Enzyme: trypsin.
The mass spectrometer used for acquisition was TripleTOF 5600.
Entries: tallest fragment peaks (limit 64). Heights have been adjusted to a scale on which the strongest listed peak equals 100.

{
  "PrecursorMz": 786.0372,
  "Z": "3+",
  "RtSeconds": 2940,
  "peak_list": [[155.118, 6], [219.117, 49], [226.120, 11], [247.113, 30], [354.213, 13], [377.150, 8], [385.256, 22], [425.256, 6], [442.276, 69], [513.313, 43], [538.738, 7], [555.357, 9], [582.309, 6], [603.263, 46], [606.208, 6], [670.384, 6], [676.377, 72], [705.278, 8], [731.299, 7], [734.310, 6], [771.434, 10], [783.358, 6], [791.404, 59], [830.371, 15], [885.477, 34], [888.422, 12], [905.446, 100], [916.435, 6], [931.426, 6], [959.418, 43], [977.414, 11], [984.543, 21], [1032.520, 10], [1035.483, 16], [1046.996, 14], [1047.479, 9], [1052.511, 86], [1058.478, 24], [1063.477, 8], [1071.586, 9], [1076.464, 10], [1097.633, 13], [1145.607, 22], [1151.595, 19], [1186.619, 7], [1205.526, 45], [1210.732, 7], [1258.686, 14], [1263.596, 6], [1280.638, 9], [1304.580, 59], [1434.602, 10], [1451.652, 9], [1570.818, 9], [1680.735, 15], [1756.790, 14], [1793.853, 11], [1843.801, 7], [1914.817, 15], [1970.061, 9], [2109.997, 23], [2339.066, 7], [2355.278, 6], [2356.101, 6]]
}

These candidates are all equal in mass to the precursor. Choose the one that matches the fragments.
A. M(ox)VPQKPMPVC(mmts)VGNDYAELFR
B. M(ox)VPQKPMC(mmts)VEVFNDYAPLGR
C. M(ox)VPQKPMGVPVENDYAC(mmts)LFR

Option: B; peptide: M(ox)VPQKPMC(mmts)VEVFNDYAPLGR.

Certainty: high
Peaks accounted for: a2 219.12, int PQ 226.12, b2 247.11, int PQK 354.21, int FND 377.15, y4-NH3 425.26, y4 442.28, y5 513.31, b9(2+) 538.74, b5-H2O 582.31, b10(2+) 603.26, int PMC(mmts)VE 606.21, y6 676.38, int PMC(mmts)VEV 705.28, int PQKPMC(mmts) 731.30, b13(2+) 783.36, y7 791.40, y14(2+) 830.37, y8-NH3 888.42, y8 905.45, b8-H2O 959.42, b8 977.41, y9-NH3 1035.48, y18-NH3(2+) 1047.00, y9 1052.51, b9-H2O 1058.48, b9 1076.46, y10 1151.60, b10 1205.53, y11-NH3 1263.60, y11 1280.64, b11 1304.58, b12-NH3 1434.60, b12 1451.65, b14 1680.74, y15 1756.79, b15 1843.80, b16 1914.82, y18 2110.00, precursor 2356.10